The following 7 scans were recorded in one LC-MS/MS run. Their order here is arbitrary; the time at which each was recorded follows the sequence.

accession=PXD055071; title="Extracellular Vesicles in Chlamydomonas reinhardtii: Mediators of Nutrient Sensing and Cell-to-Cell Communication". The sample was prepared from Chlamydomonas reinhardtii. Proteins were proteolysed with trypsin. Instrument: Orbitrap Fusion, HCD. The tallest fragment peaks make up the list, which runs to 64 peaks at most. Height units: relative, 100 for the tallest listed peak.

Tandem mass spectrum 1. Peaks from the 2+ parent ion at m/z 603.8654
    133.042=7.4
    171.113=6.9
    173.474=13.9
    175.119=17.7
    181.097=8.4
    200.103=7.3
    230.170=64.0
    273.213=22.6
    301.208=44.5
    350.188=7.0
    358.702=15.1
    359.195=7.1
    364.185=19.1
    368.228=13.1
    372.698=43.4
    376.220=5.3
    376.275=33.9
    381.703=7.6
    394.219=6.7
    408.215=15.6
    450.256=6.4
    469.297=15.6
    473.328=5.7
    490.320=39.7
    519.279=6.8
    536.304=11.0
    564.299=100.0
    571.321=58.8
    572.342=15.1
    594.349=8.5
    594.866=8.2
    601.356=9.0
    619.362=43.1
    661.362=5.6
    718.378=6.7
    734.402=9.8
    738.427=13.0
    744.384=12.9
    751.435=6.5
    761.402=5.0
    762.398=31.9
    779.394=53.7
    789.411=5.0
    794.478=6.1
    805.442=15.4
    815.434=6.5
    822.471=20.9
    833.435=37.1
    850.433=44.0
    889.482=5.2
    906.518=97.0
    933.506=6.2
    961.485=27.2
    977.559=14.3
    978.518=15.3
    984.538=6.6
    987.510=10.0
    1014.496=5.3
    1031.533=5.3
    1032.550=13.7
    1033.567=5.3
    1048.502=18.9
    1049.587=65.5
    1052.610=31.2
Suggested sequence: [+229.1629]-APAPQGAPLR (fairly confident)
Annotated peaks: {"175.119": "y1", "230.170": "tag ion", "273.213": "a1", "301.208": "b1", "368.228": "y3-NH3", "469.297": "b3", "734.402": "b6-NH3", "738.427": "y7", "751.435": "b6", "794.478": "a7", "805.442": "b7-NH3", "822.471": "b7", "889.482": "y9-NH3", "906.518": "y9"}
tR = 11.6 min

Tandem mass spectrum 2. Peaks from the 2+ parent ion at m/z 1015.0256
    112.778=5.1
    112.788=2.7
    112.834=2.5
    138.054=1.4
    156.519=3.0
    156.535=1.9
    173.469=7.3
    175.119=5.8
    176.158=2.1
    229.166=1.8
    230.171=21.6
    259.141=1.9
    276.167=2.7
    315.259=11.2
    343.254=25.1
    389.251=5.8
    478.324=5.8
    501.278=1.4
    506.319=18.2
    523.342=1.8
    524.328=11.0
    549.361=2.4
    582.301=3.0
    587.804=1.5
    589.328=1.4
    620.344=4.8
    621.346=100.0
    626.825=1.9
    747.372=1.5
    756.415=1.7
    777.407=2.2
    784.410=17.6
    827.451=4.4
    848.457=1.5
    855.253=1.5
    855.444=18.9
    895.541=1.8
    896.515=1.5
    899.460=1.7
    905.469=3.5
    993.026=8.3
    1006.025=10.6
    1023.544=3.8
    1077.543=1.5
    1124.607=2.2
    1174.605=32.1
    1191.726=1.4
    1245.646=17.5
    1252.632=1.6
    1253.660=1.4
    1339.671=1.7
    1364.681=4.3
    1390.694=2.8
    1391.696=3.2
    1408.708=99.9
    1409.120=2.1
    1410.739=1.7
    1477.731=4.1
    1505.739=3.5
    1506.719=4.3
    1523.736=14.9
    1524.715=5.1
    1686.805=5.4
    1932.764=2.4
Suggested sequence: [+229.1629]-LYDYAPATGASTAEITR (confident)
Annotated peaks: {"175.119": "y1", "230.171": "tag ion", "259.141": "y2-NH3", "276.167": "y2", "315.259": "a1", "343.254": "b1", "389.251": "y3", "478.324": "a2", "506.319": "b2", "587.804": "y12++", "589.328": "y5", "621.346": "b3", "756.415": "a4", "777.407": "y7", "784.410": "b4", "827.451": "a5", "848.457": "y8", "855.444": "b5", "905.469": "y9", "1006.025": "precursor-H2O++", "1023.544": "b7", "1077.543": "y11", "1174.605": "y12", "1245.646": "y13", "1252.632": "b10", "1339.671": "b11", "1390.694": "y14-H2O", "1391.696": "y14-NH3", "1408.708": "y14", "1505.739": "y15-H2O", "1506.719": "y15-NH3", "1523.736": "y15", "1686.805": "y16"}
tR = 22.0 min

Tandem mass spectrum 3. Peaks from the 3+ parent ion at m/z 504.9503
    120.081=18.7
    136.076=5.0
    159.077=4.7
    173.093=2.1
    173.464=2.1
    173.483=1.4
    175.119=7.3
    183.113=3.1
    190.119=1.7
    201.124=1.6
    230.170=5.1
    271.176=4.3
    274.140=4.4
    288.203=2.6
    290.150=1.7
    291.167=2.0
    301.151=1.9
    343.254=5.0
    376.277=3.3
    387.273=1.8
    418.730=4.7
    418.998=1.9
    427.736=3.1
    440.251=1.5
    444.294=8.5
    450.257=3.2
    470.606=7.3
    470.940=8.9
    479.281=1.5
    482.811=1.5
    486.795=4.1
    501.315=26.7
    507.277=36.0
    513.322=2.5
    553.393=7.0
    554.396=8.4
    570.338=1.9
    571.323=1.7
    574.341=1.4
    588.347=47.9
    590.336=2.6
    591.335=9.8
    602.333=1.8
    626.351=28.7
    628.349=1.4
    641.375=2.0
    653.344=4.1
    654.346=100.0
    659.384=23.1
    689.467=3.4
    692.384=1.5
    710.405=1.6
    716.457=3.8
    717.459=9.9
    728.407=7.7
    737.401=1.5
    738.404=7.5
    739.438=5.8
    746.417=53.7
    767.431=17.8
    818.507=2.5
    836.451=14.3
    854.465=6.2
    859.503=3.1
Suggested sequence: [+229.1629]-GYGFISASGGVLR (confident)
Annotated peaks: {"120.081": "imm(F)", "136.076": "imm(Y)", "159.077": "int(SA)", "175.119": "y1", "183.113": "int(IS-H2O)", "201.124": "int(IS)", "230.170": "tag ion", "271.176": "y2-NH3", "288.203": "y2", "301.151": "int(SGGV)", "387.273": "y3", "444.294": "y4", "450.257": "b2", "479.281": "a3", "501.315": "y5", "507.277": "b3", "570.338": "y6-H2O", "571.323": "y6-NH3", "588.347": "y6", "626.351": "a4", "641.375": "y7-H2O", "654.346": "b4", "659.384": "y7", "728.407": "y8-H2O", "739.438": "a5", "746.417": "y8", "767.431": "b5", "836.451": "b6-H2O", "854.465": "b6", "859.503": "y9"}
tR = 25.8 min

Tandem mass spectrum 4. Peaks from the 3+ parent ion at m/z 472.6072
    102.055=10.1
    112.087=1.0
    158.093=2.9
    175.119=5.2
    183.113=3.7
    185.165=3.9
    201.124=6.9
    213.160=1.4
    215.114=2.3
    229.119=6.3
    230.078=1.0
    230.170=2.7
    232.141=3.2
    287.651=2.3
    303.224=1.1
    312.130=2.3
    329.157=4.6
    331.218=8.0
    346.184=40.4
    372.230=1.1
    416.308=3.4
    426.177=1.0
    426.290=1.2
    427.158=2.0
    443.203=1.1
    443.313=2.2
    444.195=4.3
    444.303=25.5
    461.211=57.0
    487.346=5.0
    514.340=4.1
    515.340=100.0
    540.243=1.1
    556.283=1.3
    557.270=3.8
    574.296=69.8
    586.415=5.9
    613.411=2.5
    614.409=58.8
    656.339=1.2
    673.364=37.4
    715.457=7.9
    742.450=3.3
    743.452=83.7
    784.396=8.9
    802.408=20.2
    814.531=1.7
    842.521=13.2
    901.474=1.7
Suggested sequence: [+229.1629]-TIAVEVLDNGR (confident)
Annotated peaks: {"102.055": "imm(E)", "112.087": "imm(R-NH3)", "158.093": "y1-NH3", "175.119": "y1", "185.165": "int(VL-CO)", "201.124": "int(VE-CO)", "213.160": "int(VL)", "215.114": "y2-NH3", "229.119": "int(VE)", "230.078": "int(DN)", "230.170": "tag ion", "232.141": "y2", "287.651": "y5++", "303.224": "a1", "329.157": "y3-NH3", "331.218": "b1", "346.184": "y3", "416.308": "a2", "426.290": "b2-H2O", "443.203": "y4-H2O", "444.303": "b2", "461.211": "y4", "487.346": "a3", "515.340": "b3", "556.283": "y5-H2O", "557.270": "y5-NH3", "574.296": "y5", "586.415": "a4", "614.409": "b4", "656.339": "y6-NH3", "673.364": "y6", "715.457": "a5", "743.452": "b5", "784.396": "y7-H2O", "802.408": "y7", "842.521": "b6", "901.474": "y8"}
tR = 23.7 min

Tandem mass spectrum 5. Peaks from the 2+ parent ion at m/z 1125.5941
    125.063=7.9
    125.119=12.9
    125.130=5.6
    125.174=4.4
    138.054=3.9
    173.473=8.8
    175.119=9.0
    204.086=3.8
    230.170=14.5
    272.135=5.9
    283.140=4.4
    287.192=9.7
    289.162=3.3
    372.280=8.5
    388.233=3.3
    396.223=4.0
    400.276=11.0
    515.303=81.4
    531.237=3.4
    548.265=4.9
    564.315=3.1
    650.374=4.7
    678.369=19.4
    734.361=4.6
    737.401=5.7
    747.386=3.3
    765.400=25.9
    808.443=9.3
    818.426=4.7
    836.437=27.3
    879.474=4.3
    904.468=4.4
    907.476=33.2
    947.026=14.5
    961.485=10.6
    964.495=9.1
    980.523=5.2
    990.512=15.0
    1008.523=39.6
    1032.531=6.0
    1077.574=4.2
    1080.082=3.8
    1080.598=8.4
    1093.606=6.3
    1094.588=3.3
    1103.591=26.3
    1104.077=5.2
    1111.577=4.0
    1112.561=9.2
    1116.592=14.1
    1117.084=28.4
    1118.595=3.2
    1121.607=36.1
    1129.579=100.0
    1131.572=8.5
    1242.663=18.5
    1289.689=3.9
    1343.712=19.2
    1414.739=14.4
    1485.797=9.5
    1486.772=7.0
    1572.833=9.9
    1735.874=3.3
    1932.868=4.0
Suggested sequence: [+229.1629]-GLDYSAATLPAGGLSVC[+57.0215]VNR (confident)
Annotated peaks: {"175.119": "y1", "230.170": "tag ion", "272.135": "y2-NH3", "283.140": "int(PAGG)", "287.192": "b1", "289.162": "y2", "372.280": "a2", "388.233": "y3", "396.223": "int(PAGGL)", "400.276": "b2", "515.303": "b3", "531.237": "y4-NH3", "548.265": "y4", "650.374": "a4", "678.369": "b4", "734.361": "y6", "737.401": "a5", "747.386": "b5-H2O", "765.400": "b5", "808.443": "a6", "818.426": "b6-H2O", "836.437": "b6", "879.474": "a7", "904.468": "y8", "907.476": "b7", "961.485": "y9", "980.523": "a8", "990.512": "b8-H2O", "1008.523": "b8", "1032.531": "y10", "1093.606": "a9", "1103.591": "b9-H2O", "1111.577": "y11-H2O", "1112.561": "y11-NH3", "1116.592": "precursor-H2O++", "1117.084": "precursor-NH3++", "1121.607": "b9", "1129.579": "y11", "1242.663": "y12", "1289.689": "b11", "1343.712": "y13", "1414.739": "y14", "1485.797": "y15", "1572.833": "y16", "1735.874": "y17"}
tR = 27.9 min

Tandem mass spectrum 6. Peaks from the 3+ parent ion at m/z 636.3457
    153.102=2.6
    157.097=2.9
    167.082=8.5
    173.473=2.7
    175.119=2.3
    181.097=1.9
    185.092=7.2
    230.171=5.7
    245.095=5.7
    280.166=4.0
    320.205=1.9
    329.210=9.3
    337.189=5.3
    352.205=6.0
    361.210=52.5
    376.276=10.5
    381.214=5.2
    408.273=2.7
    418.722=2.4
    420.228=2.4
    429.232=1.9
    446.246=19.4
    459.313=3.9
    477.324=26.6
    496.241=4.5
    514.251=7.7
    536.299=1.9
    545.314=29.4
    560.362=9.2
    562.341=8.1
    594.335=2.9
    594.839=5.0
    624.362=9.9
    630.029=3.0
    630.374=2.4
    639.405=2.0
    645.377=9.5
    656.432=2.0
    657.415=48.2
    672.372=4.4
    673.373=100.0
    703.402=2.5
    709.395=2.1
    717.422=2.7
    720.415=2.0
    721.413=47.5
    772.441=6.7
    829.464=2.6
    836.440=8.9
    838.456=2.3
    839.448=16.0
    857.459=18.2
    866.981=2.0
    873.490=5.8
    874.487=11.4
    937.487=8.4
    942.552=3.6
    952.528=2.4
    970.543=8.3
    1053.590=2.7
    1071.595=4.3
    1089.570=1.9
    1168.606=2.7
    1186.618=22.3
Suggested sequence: [+229.1629]-TDVQPSLTDPM[+15.9949]TK[+229.1629] (confident)
Annotated peaks: {"157.097": "int(PS-CO)", "167.082": "int(PS-H2O)", "185.092": "int(PS)", "230.171": "tag ion", "245.095": "int(PM[+15.9949])", "329.210": "y4-CH4SO++", "352.205": "y4-H2O++", "361.210": "y4++", "376.276": "y1", "418.722": "y5++", "446.246": "b2", "459.313": "y2-H2O", "477.324": "y2", "514.251": "int(PSLTD)", "545.314": "b3", "560.362": "y3-CH4SO", "624.362": "y3", "645.377": "a4", "657.415": "y4-CH4SO", "673.373": "b4", "703.402": "y4-H2O", "721.413": "y4", "772.441": "y5-CH4SO", "829.464": "a6", "836.440": "y5", "839.448": "b6-H2O", "857.459": "b6", "873.490": "y6-CH4SO", "937.487": "y6", "942.552": "a7", "952.528": "b7-H2O", "970.543": "b7", "1071.595": "b8", "1168.606": "b9-H2O", "1186.618": "b9"}
tR = 17.6 min

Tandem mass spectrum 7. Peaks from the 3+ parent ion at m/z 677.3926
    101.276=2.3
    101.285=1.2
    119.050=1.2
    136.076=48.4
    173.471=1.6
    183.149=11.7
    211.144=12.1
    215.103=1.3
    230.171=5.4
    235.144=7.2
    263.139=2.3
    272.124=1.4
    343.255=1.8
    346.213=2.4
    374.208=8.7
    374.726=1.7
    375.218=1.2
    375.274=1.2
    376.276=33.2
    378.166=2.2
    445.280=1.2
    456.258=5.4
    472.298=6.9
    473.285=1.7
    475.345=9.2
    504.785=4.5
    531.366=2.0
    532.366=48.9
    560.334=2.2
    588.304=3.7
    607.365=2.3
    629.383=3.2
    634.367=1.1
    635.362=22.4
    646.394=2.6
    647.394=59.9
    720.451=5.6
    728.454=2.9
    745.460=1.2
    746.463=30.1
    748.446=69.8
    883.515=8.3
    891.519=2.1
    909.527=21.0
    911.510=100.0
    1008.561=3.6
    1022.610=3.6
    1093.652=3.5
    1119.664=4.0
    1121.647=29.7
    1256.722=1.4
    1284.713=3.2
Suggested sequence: [+229.1629]-LEYLYPLYVDGVK[+229.1629] (confident)
Annotated peaks: {"136.076": "imm(Y)", "183.149": "int(PL-CO)", "211.144": "int(PL)", "215.103": "int(VD)", "230.171": "tag ion", "235.144": "int(YV-CO)", "263.139": "int(YV)", "272.124": "int(VDG)", "343.255": "b1", "374.208": "int(LYP)", "376.276": "y1", "378.166": "int(YVD)", "472.298": "b2", "475.345": "y2", "532.366": "y3", "560.334": "y8++", "588.304": "int(PLYVD)", "607.365": "a3", "629.383": "y4-H2O", "635.362": "b3", "647.394": "y4", "720.451": "a4", "728.454": "y5-H2O", "746.463": "y5", "748.446": "b4", "883.515": "a5", "891.519": "y6-H2O", "909.527": "y6", "911.510": "b5", "1008.561": "b6", "1022.610": "y7", "1093.652": "a7", "1119.664": "y8", "1121.647": "b7", "1256.722": "a8", "1284.713": "b8"}
tR = 35.6 min